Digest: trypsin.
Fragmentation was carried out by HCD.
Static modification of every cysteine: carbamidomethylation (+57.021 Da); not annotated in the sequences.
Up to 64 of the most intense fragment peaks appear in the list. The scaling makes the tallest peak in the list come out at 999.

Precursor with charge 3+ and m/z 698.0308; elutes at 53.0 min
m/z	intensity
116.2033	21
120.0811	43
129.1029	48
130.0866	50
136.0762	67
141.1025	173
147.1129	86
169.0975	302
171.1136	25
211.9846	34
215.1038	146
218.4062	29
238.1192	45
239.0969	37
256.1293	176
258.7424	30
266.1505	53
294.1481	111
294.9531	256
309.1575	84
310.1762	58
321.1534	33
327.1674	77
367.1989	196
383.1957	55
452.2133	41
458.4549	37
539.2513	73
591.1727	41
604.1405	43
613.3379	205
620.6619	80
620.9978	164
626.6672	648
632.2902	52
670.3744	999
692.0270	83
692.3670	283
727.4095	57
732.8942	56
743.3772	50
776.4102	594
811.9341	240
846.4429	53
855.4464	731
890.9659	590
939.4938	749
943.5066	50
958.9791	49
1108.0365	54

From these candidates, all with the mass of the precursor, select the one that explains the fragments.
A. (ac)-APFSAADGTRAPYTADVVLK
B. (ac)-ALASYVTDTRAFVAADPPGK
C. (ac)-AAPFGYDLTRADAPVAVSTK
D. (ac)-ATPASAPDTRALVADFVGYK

D, namely (ac)-ATPASAPDTRALVADFVGYK.

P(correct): 99%
Labelled peaks: 120.0811 is F immonium, 129.1029 is y1-18, 130.0866 is y1-17, 136.0762 is Y immonium, 141.1025 is PA-28 internal, 147.1129 is y1, 169.0975 is PA internal, 171.1136 is VA internal, 215.1038 is b2, 238.1192 is PAS-18 internal, 256.1293 is PAS internal, 294.1481 is b3-18, 310.1762 is y2, 327.1674 is PASA internal, 367.1989 is y3, 383.1957 is b4, 452.2133 is b5-18, 539.2513 is PASAPD internal, 613.3379 is y5, 626.6672 is y18^3, 670.3744 is y12^2, 692.0270 is parent-18^3, 776.4102 is y14^2, 811.9341 is y15^2, 846.4429 is y16-18^2, 855.4464 is y16^2, 890.9659 is y17^2, 939.4938 is y18^2